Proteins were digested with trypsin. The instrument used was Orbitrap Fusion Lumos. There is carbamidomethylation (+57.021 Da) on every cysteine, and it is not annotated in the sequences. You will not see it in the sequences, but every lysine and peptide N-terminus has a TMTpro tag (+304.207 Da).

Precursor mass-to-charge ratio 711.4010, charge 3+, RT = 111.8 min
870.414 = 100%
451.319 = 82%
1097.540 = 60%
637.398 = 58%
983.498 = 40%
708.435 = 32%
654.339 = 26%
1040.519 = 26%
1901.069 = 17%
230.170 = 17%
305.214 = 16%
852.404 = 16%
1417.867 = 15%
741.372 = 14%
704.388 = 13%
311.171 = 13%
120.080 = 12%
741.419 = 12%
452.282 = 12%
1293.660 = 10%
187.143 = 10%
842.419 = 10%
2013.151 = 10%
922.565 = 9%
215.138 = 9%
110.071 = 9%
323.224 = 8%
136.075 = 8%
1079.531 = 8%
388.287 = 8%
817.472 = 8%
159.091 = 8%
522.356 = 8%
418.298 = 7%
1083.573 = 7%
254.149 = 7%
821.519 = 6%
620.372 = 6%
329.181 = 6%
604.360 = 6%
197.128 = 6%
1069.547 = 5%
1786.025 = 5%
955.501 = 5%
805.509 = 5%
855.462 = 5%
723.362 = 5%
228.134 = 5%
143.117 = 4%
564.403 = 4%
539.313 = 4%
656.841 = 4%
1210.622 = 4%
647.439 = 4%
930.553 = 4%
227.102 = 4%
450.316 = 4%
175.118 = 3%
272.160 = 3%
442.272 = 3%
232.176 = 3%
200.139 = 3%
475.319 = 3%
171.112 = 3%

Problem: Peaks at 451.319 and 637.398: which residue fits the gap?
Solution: The match is tryptophan (W): gap 186.079, residue mass 186.079.

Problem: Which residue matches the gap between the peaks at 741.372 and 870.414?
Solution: The peaks are 129.042 apart, matching glutamate (E) with residue mass 129.043.

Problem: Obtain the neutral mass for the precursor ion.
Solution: In daltons, 2131.181, from (m/z − 1.00728) × 3.

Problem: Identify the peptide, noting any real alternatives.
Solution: FSDSEIGGITIAWK, 0.99

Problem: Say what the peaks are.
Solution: imm. F at 120.080; int(IG-CO) at 143.117; imm. W at 159.091; int(IG) at 171.112; int(IT-CO) at 187.143; int(IT-H2O) at 197.128; int(IT) at 215.138; int(IGG) at 228.134; int(GIT-H2O) at 254.149; int(GIT) at 272.160; cleaved tag at 305.214; int(GGIT) at 329.181; y1 at 451.319; b1 at 452.282; b2 at 539.313; y2-NH3 at 620.372; y2 at 637.398; b3 at 654.339; y3 at 708.435; b4-H2O at 723.362; b4 at 741.372; y4 at 821.519; a5 at 842.419; b5-H2O at 852.404; b5 at 870.414; y5 at 922.565; a6 at 955.501; b6 at 983.498; b7 at 1040.519; a8 at 1069.547; b8-H2O at 1079.531; b8 at 1097.540; b9 at 1210.622; b10-H2O at 1293.660
Looks chimeric with: GDINILLIGDPSVAK (3+), giving y2 at 522.356; b4 at 704.388; y5 at 805.509; b5 at 817.472; b6 at 930.553